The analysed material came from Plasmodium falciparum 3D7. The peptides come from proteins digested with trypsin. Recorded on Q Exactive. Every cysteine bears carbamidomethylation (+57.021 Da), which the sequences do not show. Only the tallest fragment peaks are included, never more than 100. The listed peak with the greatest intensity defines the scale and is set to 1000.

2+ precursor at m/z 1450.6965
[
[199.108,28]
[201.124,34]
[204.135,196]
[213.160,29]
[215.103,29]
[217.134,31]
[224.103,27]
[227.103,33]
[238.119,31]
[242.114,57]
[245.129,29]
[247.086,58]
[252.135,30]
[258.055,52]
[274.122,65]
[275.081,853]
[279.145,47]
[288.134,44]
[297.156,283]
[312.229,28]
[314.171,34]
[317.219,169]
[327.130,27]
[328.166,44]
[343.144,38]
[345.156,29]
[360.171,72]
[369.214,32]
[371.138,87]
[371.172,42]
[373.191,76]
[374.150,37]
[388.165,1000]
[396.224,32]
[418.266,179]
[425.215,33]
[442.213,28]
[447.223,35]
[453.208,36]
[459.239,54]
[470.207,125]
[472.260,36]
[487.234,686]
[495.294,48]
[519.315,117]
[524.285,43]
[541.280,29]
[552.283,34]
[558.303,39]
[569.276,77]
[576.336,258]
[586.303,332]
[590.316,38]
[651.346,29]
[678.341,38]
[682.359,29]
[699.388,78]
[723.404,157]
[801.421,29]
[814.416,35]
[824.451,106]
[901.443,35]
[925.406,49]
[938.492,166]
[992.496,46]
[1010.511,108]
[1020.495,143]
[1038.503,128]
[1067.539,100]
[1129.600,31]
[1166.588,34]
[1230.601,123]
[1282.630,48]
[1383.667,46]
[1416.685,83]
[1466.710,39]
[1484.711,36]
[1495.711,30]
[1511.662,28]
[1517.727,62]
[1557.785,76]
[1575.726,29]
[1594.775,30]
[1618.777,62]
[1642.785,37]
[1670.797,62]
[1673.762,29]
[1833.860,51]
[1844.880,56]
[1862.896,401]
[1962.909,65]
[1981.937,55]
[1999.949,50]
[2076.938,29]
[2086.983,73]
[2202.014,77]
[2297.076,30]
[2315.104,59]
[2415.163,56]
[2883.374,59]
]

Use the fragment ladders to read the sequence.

From precursor m/z 1450.6965 and charge 2+, the neutral mass comes to 2899.378 Da.

Reading from the C-terminal end, the y series starts at water plus a proton (19.018):
y2 204.135: +185.117 = maybe G + K; order not shown
y3 317.219: +113.084 = L/I
y4 418.266: +101.047 = T
y5 519.315: +101.049 = T
y6 576.336: +57.021 = G
y7 723.404: +147.068 = F
y8 824.451: +101.047 = T
y9 938.492: +114.041 = N
y10 1067.539: +129.047 = E
y11 1230.601: +163.062 = Y
y12 1416.685: +186.084 = W
y13 1517.727: +101.042 = T
y14 1618.777: +101.050 = T
y16 1862.896: +244.119 = maybe F + P, or L/I + M; order not shown
y17 1999.949: +137.053 = H
y18 2086.983: +87.034 = S
y19 2202.014: +115.031 = D
y20 2315.104: +113.090 = L/I
Remainder from the last y ion to MH+: 585.28 = a stretch that the mass alone does not identify

The b ladder begins at 1.007 (a proton) and is read from the N-terminus:
b2 275.081: +274.074 = maybe C(+57.02) + N; order not shown
b3 388.165: +113.084 = L/I
b4 487.234: +99.069 = V
b5 586.303: +99.069 = V
b6 699.388: +113.085 = L/I
b7 814.416: +115.028 = D
b8 901.443: +87.027 = S
b9 1038.503: +137.060 = H
b11 1282.630: +244.127 = maybe F + P, or L/I + M; order not shown
b12 1383.667: +101.037 = T
b13 1484.711: +101.044 = T
b14 1670.797: +186.086 = W
b15 1833.860: +163.063 = Y
b16 1962.909: +129.049 = E
b17 2076.938: +114.029 = N

Partial sequence: [gap 274.074]LVVLDSH[gap 244.127]TTWYENTFGTTL[gap 185.117]. I and L are not distinguished.

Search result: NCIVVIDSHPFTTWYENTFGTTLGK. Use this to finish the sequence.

Gap 274.074 -> NC[Carbamidomethyl] (274.074)
Gap 244.127 -> PF (244.121)
Gap 185.117 -> GK (185.116)
Peptide mass: 2899.385 Da (calculated).

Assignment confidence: 99%
Peak identities: 204.135: y2 | 213.160: internal-IV | 217.134: internal-PF-CO | 245.129: internal-PF | 247.086: a2 | 258.055: b2-NH3 | 274.122: internal-CI | 275.081: b2 | 288.134: internal-TW | 312.229: internal-IVV | 317.219: y3 | 360.171: a3 | 371.138: b3-NH3 | 373.191: internal-CIV | 388.165: b3 | 418.266: y4 | 447.223: internal-PFTT | 453.208: internal-IDSH | 459.239: a4 | 470.207: b4-NH3 | 472.260: internal-CIVV | 487.234: b4 | 519.315: y5 | 558.303: a5 | 569.276: b5-NH3 | 576.336: y6 | 586.303: b5 | 682.359: b6-NH3 | 699.388: b6 | 723.404: y7 | 814.416: b7 | 824.451: y8 | 901.443: b8 | 938.492: y9 | 1010.511: a9 | 1020.495: b9-H2O | 1038.503: b9 | 1067.539: y10 | 1230.601: y11 | 1282.630: b11 | 1383.667: b12 | 1416.685: y12 | 1466.710: b13-H2O | 1484.711: b13 | 1517.727: y13 | 1618.777: y14 | 1670.797: b14 | 1833.860: b15 | 1844.880: y16-H2O | 1862.896: y16 | 1962.909: b16 | 1981.937: y17-H2O | 1999.949: y17 | 2076.938: b17 | 2086.983: y18 | 2202.014: y19 | 2297.076: y20-H2O | 2315.104: y20